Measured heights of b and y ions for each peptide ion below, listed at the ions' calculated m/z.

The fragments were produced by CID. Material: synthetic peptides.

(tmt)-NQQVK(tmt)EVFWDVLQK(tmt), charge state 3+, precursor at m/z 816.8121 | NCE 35
{344.213, 4}[b1] {376.276, 28}[y1] {472.272, 4}[b2] {504.334, 21}[y2] {528.832, 18}[b5^2+] {593.353, 47}[b6^2+]
{600.330, 7}[b3] {617.418, 29}[y3] {642.887, 69}[b7^2+] {696.890, 1}[y9^2+] {699.399, 19}[b4] {716.487, 100}[y4]
{809.461, 4}[b9^2+] {831.514, 23}[y5] {866.975, 72}[b10^2+] {875.519, 16}[y10^2+] {916.509, 56}[b11^2+] {925.053, 5}[y11^2+]
{973.051, 34}[b12^2+] {1017.593, 18}[y6] {1037.080, 24}[b13^2+] {1053.112, 6}[y13^2+] {1056.657, 1}[b5] {1164.661, 17}[y7]
{1185.699, 3}[b6] {1263.730, 5}[y8] {1284.768, 5}[b7] {1392.772, 1}[y9] {1431.836, 3}[b8] {1732.942, 1}[b10]

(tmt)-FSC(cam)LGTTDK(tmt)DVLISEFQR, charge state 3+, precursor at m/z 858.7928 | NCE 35
{377.239, 8}[b1] {446.748, 1}[y7^2+] {450.246, 14}[y3] {464.271, 3}[b2] {579.289, 5}[y4] {624.301, 8}[b3]
{666.321, 14}[y5] {732.425, 100}[y10^2+] {734.897, 8}[b9^2+] {737.385, 7}[b4] {779.405, 9}[y6] {789.938, 7}[y11^2+]
{792.411, 53}[b10^2+] {794.407, 7}[b5] {840.462, 27}[y12^2+] {841.945, 23}[b11^2+] {890.986, 2}[y13^2+] {892.489, 10}[y7]
{895.455, 4}[b6] {898.487, 31}[b12^2+] {919.497, 9}[y14^2+] {955.029, 11}[b13^2+] {976.039, 7}[y15^2+] {991.557, 26}[y8]
{996.502, 2}[b7] {998.545, 6}[b14^2+] {1056.054, 6}[y16^2+] {1063.066, 14}[b15^2+] {1099.570, 30}[y17^2+] {1106.584, 5}[y9]
{1111.529, 35}[b8] {1136.600, 7}[b16^2+] {1200.630, 19}[b17^2+] {1463.842, 1}[y10] {1578.869, 1}[y11]

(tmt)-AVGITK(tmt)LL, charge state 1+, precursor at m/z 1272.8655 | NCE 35
{400.276, 3}[b2] {457.297, 6}[b3] {570.381, 9}[b4] {602.444, 7}[y3] {671.429, 7}[b5] {703.492, 14}[y4]
{816.576, 3}[y5] {873.597, 25}[y6] {972.665, 26}[y7] {1028.687, 82}[b6] {1141.771, 100}[b7]

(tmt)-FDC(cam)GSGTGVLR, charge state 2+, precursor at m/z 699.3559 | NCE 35
{288.203, 2}[y2] {377.239, 13}[b1] {387.271, 1}[y3] {444.293, 4}[y4] {492.266, 97}[b2] {511.240, 2}[y10^2+]
{545.341, 3}[y5] {602.362, 7}[y6] {652.296, 10}[b3] {689.394, 2}[y7] {709.318, 5}[b4] {746.416, 13}[y8]
{796.350, 9}[b5] {853.371, 6}[b6] {906.446, 100}[y9] {954.419, 8}[b7] {1011.440, 20}[b8] {1021.473, 28}[y10]
{1110.509, 29}[b9] {1223.593, 24}[b10]

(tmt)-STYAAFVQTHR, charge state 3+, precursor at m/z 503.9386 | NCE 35
{175.119, 8}[y1] {271.146, 3}[y4^2+] {312.178, 16}[y2] {320.680, 19}[y5^2+] {394.214, 31}[y6^2+] {413.226, 40}[y3]
{418.250, 4}[b2] {429.733, 18}[y7^2+] {465.251, 4}[y8^2+] {541.284, 91}[y4] {581.313, 16}[b3] {640.353, 57}[y5]
{652.350, 40}[b4] {668.348, 12}[b10^2+] {723.387, 100}[b5] {787.421, 22}[y6] {858.458, 7}[y7] {870.456, 50}[b6]
{969.524, 8}[b7] {1097.583, 1}[b8] {1198.631, 1}[b9]

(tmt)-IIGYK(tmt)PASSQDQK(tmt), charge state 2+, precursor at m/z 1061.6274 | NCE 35
{343.254, 10}[b1] {376.276, 7}[y1] {456.338, 12}[b2] {504.334, 56}[y2] {513.360, 8}[b3] {601.389, 3}[b7^2+]
{619.361, 6}[y3] {676.423, 10}[b4] {688.421, 1}[b9^2+] {723.919, 6}[y9^2+] {747.420, 4}[y4] {752.450, 2}[b10^2+]
{805.451, 5}[y10^2+] {809.964, 28}[b11^2+] {834.452, 31}[y5] {873.993, 4}[b12^2+] {890.504, 38}[y12^2+] {921.484, 15}[y6]
{992.521, 4}[y7] {1033.681, 84}[b5] {1089.574, 100}[y8] {1130.734, 2}[b6] {1201.771, 11}[b7] {1288.803, 5}[b8]
{1375.835, 3}[b9] {1446.832, 13}[y9] {1503.894, 4}[b10] {1609.895, 5}[y10] {1618.921, 58}[b11] {1666.917, 20}[y11]
{1746.979, 4}[b12] {1780.000, 11}[y12]

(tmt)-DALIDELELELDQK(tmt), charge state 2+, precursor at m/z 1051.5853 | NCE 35
{345.197, 23}[b1] {376.276, 10}[y1] {416.234, 25}[b2] {504.334, 75}[y2] {529.318, 43}[b3] {619.361, 16}[y3]
{642.402, 26}[b4] {732.445, 28}[y4] {757.429, 100}[b5] {843.972, 5}[y12^2+] {861.488, 25}[y5] {886.472, 38}[b6]
{974.572, 38}[y6] {999.556, 27}[b7] {1103.615, 24}[y7] {1128.599, 42}[b8] {1216.699, 22}[y8] {1241.683, 21}[b9]
{1345.741, 49}[y9] {1370.725, 26}[b10] {1460.768, 31}[y10] {1483.809, 8}[b11] {1573.852, 16}[y11] {1598.836, 37}[b12]
{1686.936, 5}[y12] {1726.895, 3}[b13] {1757.973, 9}[y13]

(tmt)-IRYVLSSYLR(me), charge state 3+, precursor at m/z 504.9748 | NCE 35
{189.135, 33}[y1] {250.181, 41}[b2^2+] {302.219, 9}[y2] {320.177, 2}[y5^2+] {331.713, 14}[b3^2+] {343.254, 9}[b1]
{381.247, 16}[b4^2+] {426.253, 1}[y7^2+] {437.789, 19}[b5^2+] {465.282, 18}[y3] {481.305, 14}[b6^2+] {499.355, 25}[b2]
{524.821, 49}[b7^2+] {552.314, 38}[y4] {585.835, 6}[y9^2+] {606.353, 78}[b8^2+] {639.346, 98}[y5] {662.895, 100}[b9^2+]
{752.430, 46}[y6] {761.487, 6}[b4] {851.499, 13}[y7] {874.571, 3}[b5] {961.603, 2}[b6] {1014.562, 13}[y8]
{1048.635, 9}[b7] {1170.663, 1}[y9] {1211.699, 13}[b8]

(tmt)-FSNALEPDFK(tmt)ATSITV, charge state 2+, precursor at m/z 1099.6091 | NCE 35
{377.239, 5}[b1] {464.271, 5}[b2] {578.314, 16}[b3] {649.351, 30}[b4] {718.895, 1}[y11^2+] {762.435, 32}[b5]
{804.445, 23}[b10^2+] {839.964, 20}[b11^2+] {867.977, 6}[y14^2+] {890.488, 20}[b12^2+] {891.477, 100}[b6] {911.493, 5}[y15^2+]
{934.004, 48}[b13^2+] {948.593, 7}[y7] {988.530, 2}[b7] {990.546, 51}[b14^2+] {1041.070, 18}[b15^2+] {1103.557, 19}[b8]
{1210.688, 2}[y9] {1250.625, 4}[b9] {1307.741, 66}[y10] {1436.783, 13}[y11] {1549.867, 7}[y12] {1607.883, 2}[b10]
{1620.905, 4}[y13] {1734.948, 2}[y14] {1821.980, 4}[y15]

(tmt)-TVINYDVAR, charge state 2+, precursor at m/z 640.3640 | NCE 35
{230.629, 8}[y4^2+] {246.156, 2}[y2] {331.218, 12}[b1] {345.224, 72}[y3] {430.286, 15}[b2] {460.251, 3}[y4]
{543.370, 16}[b3] {623.315, 5}[y5] {657.413, 12}[b4] {737.358, 9}[y6] {820.477, 6}[b5] {850.442, 14}[y7]
{935.504, 100}[b6] {949.510, 14}[y8] {1034.572, 13}[b7] {1105.609, 14}[b8]

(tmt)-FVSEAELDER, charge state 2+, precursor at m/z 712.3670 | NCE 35
{304.162, 65}[y2] {377.239, 7}[b1] {476.307, 8}[b2] {532.273, 9}[y4] {563.339, 3}[b3] {661.315, 1}[y5]
{692.382, 13}[b4] {732.352, 10}[y6] {763.419, 7}[b5] {861.395, 2}[y7] {892.461, 21}[b6] {948.427, 11}[y8]
{1005.545, 8}[b7] {1047.495, 10}[y9] {1120.572, 100}[b8] {1249.615, 8}[b9]

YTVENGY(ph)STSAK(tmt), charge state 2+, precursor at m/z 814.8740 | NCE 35
{265.118, 3}[b2] {364.187, 3}[b3] {376.276, 73}[y1] {447.313, 43}[y2] {483.231, 4}[y6^2+] {493.229, 19}[b4]
{511.741, 5}[y7^2+] {534.345, 54}[y3] {568.763, 11}[y8^2+] {607.272, 14}[b5] {633.284, 37}[y9^2+] {635.393, 36}[y4]
{664.294, 11}[b6] {682.818, 54}[y10^2+] {722.425, 100}[y5] {733.342, 23}[y11^2+] {907.323, 21}[b7] {965.454, 28}[y6]
{994.355, 6}[b8] {1022.476, 70}[y7] {1095.403, 4}[b9] {1136.519, 67}[y8] {1182.435, 8}[b10] {1253.472, 10}[b11]
{1265.561, 8}[y9] {1364.630, 3}[y10]

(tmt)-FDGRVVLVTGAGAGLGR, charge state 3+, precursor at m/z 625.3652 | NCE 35
{345.224, 2}[y3] {353.198, 6}[b4^2+] {377.239, 4}[b1] {380.209, 1}[y9^2+] {402.246, 5}[y4] {452.266, 5}[b6^2+]
{473.283, 1}[y5] {486.285, 1}[y11^2+] {492.266, 44}[b2] {508.808, 9}[b7^2+] {530.305, 7}[y6] {535.819, 2}[y12^2+]
{558.342, 13}[b8^2+] {585.354, 4}[y13^2+] {601.342, 9}[y7] {608.866, 17}[b9^2+] {637.377, 3}[b10^2+] {658.363, 11}[y8]
{663.404, 1}[y14^2+] {672.896, 9}[b11^2+] {691.915, 100}[y15^2+] {701.406, 4}[b12^2+] {736.925, 8}[b13^2+] {749.428, 12}[y16^2+]
{759.411, 14}[y9] {765.435, 14}[b14^2+] {804.457, 2}[b5] {821.978, 12}[b15^2+] {850.488, 13}[b16^2+] {858.479, 31}[y10]
{971.563, 5}[y11] {1070.632, 1}[y12] {1169.700, 1}[y13]